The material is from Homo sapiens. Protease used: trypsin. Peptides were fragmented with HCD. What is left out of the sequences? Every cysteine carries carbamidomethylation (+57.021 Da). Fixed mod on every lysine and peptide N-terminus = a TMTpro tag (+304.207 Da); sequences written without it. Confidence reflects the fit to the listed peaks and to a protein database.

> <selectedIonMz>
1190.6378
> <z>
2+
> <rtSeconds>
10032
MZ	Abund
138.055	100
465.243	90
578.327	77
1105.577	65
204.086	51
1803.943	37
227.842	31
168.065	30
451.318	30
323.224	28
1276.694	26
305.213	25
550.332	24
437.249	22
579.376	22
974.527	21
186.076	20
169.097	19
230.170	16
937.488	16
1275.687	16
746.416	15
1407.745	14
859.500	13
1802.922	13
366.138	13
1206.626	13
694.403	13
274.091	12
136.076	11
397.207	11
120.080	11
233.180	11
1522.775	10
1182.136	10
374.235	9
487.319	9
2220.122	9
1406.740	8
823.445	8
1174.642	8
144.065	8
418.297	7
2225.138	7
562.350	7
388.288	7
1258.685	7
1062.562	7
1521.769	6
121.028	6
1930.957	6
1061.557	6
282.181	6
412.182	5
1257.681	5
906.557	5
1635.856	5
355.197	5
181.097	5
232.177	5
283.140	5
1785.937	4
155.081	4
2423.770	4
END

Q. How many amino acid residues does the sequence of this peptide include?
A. Number of residues: 16.

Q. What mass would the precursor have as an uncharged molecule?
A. It is 2379.261 Da, since (m/z − 1.00728) × 2 gives that value.

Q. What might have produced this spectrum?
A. CIPALDSLTPANEDQK (99%)

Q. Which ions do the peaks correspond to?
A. internal PA 169.097 | internal IPA 282.181 | internal PAN 283.140 | whole tag 305.213 | internal PALD 397.207 | internal PANE 412.182 | a_1 437.249 | y_1 451.318 | b_1 465.243 | a_2 550.332 | y_2-NH3 562.350 | b_2 578.327 | y_2 579.376 | y_3 694.403 | b_4 746.416 | y_4 823.445 | b_5 859.500 | y_5 937.488 | b_6 974.527 | b_7 1061.557 | b_7 M+1 1062.562 | y_7 1105.577 | b_8 1174.642 | y_8 1206.626 | b_9-H2O 1257.681 | b_9-H2O M+1 1258.685 | b_9 1275.687 | y_10 1406.740 | y_10 M+1 1407.745 | y_11 1521.769 | y_11 M+1 1522.775

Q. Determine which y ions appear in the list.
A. y1, y2, y3, y4, y5, y7, y8, y10 and y11.

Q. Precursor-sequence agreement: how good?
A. Calculation gives m/z 1190.6373, hence an error of +0.4 ppm.

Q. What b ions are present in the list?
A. b1, b2, b4, b5, b6, b7, b8 and b9.